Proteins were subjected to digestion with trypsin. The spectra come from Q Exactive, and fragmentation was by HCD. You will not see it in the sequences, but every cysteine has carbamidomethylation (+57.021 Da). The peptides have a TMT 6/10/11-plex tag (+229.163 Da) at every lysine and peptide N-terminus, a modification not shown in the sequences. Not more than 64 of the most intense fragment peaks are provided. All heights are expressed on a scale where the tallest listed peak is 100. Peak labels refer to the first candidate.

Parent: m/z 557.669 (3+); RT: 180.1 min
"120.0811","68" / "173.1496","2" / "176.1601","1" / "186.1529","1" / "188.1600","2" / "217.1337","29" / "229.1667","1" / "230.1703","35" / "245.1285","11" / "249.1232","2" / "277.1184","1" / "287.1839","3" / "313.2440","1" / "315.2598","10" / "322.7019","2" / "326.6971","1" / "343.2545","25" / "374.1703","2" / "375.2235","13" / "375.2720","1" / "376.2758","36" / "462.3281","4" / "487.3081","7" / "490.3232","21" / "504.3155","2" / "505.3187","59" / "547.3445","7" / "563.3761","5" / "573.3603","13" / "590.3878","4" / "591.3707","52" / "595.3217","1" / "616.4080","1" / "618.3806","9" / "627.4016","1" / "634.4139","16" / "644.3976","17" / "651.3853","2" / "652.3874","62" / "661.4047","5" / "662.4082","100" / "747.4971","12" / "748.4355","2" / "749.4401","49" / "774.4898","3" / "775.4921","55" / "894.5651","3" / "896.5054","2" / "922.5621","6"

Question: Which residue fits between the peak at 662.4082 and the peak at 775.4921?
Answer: The peaks are 113.0839 apart, matching leucine or isoleucine (L/I) with residue mass 113.0841.

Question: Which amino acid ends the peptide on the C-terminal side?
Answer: Lysine (K).

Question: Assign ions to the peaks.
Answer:
376.2758,y1
505.3187,y2
652.3874,y3
326.6971,y3²⁺
749.4401,y4
375.2235,y4²⁺
896.5054,y5
343.2545,b1
490.3232,b2
591.3707,b3
662.4082,b4
775.4921,b5
922.5621,b6
487.3081,y2-H2O
573.3603,b3-H2O
644.3976,b4-H2O
315.2598,a1
462.3281,a2
563.3761,a3
634.4139,a4
747.4971,a5
894.5651,a6
217.1337,FP-CO internal
245.1285,FP internal
249.1232,FT internal
277.1184,FE internal
374.1703,PFE internal
120.0811,imm F
230.1703,intact tag

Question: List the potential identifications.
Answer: LFTALFPFEK - 0.99

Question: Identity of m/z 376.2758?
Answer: m/z 376.2758 corresponds to y1, i.e. the last residue (K), charge 1+.

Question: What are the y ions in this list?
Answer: y1, y2, y3, y4 and y5.

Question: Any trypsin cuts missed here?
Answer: None present.

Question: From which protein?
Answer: Integrin alpha-M (ITGAM, P11215), residues 759 to 768.